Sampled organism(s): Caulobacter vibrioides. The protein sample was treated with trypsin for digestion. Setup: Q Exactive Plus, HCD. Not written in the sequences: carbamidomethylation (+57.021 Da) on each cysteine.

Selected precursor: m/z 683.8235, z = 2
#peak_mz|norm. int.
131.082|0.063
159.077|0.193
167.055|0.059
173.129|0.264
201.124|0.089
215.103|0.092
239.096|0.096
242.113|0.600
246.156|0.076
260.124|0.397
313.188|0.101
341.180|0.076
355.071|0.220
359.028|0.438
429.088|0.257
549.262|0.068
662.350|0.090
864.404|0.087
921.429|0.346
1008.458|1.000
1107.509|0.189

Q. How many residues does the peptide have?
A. It has 14 residues.

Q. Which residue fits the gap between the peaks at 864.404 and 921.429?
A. Gap: 57.025 | Match: glycine (G) | Residue mass: 57.021

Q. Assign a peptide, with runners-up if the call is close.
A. SATVSGSDISSEAR - 99%

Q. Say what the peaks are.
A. y2+ = 246.16, y5+ = 549.26, y6+ = 662.35, y8+ = 864.40, y9+ = 921.43, y10+ = 1008.46, b2+ = 159.08, b3+ = 260.12, b3-H2O+ = 242.11, b4-H2O+ = 341.18, a2+ = 131.08, int. TV-CO = 173.13, int. TV = 201.12

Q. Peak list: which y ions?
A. y2, y5, y6, y8, y9 and y10.